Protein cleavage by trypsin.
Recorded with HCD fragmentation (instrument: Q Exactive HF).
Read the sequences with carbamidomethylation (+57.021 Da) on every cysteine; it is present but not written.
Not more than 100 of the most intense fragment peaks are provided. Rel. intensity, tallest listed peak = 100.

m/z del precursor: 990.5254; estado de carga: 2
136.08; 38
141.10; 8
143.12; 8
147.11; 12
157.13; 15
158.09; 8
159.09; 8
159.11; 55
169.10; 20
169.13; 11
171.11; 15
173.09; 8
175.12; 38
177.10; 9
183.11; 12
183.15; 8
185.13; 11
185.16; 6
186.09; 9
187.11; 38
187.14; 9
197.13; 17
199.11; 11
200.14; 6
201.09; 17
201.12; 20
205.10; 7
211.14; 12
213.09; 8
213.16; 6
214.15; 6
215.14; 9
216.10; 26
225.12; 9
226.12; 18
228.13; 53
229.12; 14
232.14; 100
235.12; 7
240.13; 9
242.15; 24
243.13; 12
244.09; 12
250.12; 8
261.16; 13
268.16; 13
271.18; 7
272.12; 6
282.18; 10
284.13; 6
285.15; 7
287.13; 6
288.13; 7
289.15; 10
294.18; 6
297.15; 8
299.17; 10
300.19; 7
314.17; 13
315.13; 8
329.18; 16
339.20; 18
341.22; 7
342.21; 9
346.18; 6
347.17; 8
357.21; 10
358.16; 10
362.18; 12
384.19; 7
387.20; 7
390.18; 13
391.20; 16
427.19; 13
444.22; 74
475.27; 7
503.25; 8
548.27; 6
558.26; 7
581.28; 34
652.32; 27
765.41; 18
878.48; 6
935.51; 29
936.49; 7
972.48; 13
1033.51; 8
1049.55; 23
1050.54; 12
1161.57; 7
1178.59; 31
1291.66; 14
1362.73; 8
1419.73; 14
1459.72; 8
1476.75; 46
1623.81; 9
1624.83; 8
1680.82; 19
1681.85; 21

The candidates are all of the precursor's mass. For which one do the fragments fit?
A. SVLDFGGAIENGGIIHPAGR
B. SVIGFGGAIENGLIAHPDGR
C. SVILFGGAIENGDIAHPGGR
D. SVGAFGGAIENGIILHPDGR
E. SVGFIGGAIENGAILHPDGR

Candidate B. How many b and y ions match? 5 for A, 20 for B, 5 for C, 6 for D and 15 for E.

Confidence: 99%
Matched peaks: 143.12 -> internal IG-CO | 157.13 -> internal AI-CO | 158.09 -> y1-NH3 | 159.11 -> a2 | 169.10 -> b2-H2O | 171.11 -> internal IG | 175.12 -> y1 | 177.10 -> internal GF-CO | 185.13 -> internal AI | 185.16 -> internal VI-CO | 186.09 -> internal GGA | 187.11 -> b2 | 205.10 -> internal GF | 213.09 -> internal PD | 213.16 -> internal VI | 215.14 -> internal IE-CO | 216.10 -> internal EN-CO | 225.12 -> internal IE-H2O | 232.14 -> y2 | 235.12 -> internal HP | 242.15 -> internal GAI | 243.13 -> internal IE | 244.09 -> internal EN | 282.18 -> b3-H2O | 285.15 -> internal NGL | 299.17 -> internal GGAI | 300.19 -> b3 | 314.17 -> internal AIE | 339.20 -> b4-H2O | 347.17 -> y3 | 357.21 -> b4 | 427.19 -> y4-NH3 | 444.22 -> y4 | 581.28 -> y5 | 652.32 -> y6 | 765.41 -> y7 | 878.48 -> y8 | 935.51 -> y9 | 1049.55 -> y10 | 1161.57 -> y11-NH3 | 1178.59 -> y11 | 1291.66 -> y12 | 1362.73 -> y13 | 1419.73 -> y14 | 1459.72 -> y15-NH3 | 1476.75 -> y15 | 1623.81 -> y16 | 1680.82 -> y17